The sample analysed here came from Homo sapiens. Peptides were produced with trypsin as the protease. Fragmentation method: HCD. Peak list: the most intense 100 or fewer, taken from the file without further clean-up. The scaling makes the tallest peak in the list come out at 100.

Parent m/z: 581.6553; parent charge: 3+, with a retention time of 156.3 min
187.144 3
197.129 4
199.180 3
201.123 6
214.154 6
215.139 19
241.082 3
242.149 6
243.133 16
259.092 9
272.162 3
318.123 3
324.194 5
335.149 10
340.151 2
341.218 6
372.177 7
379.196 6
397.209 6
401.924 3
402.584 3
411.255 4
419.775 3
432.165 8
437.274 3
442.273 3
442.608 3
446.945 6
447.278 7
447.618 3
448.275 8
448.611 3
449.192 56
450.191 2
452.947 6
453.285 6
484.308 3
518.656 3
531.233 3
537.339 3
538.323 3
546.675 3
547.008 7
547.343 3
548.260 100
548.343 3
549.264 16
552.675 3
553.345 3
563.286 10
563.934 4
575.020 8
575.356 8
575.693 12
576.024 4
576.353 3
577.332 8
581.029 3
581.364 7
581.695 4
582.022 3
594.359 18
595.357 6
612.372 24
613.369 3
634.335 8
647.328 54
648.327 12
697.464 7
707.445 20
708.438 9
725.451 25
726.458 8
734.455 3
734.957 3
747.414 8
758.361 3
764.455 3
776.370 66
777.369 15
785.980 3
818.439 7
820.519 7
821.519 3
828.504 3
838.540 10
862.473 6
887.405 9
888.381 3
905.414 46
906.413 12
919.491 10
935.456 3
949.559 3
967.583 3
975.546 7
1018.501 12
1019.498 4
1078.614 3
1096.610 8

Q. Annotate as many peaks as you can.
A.
y(2) +C[Carbamidomethyl]R: 335.149
y(3) +N: 449.192
y(4) +V: 548.260
y(5) +V: 647.328
y(6) +Q[Deamidated]: 776.370
y(7) +E: 905.414
y(8) +L: 1018.501
b(2) +QI: 242.149
b(3) +V: 341.218
b(6) +LTG: 612.372
b(7) +I: 725.451
b(8) +L: 838.540
b(9) +E: 967.583
y(2)-NH3: 318.123
y(3)-NH3: 432.165
y(4)-NH3: 531.233
y(7)-H2O: 887.405
y(7)-NH3: 888.381
b(3)-NH3: 324.194
b(4)-NH3: 437.274
b(5)-H2O: 537.339
b(5)-NH3: 538.323
b(6)-H2O: 594.359
b(7)-H2O: 707.445
b(10)-H2O: 1078.614
a(2): 214.154
a(7): 697.464
internal-LT-CO: 187.144
internal-LT-H2O: 197.129
internal-LT: 215.139
internal-EQ[Deamidated]-H2O: 241.082
internal-LE: 243.133
internal-EQ[Deamidated]: 259.092
internal-LTG: 272.162
internal-LEQ[Deamidated]: 372.177
y(4) 13C: 549.264
y(5) 13C: 648.327
b(7) 13C: 726.458
y(6) 13C: 777.369
y(7) 13C: 906.413
y(8) 13C: 1019.498

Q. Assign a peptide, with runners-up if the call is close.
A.
* QIVLTGILEQ[Deamidated]VVNC[Carbamidomethyl]R: firm

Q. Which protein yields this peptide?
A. Vacuolar protein sorting-associated protein 35 (VPS35, Q96QK1), residues 240 to 254.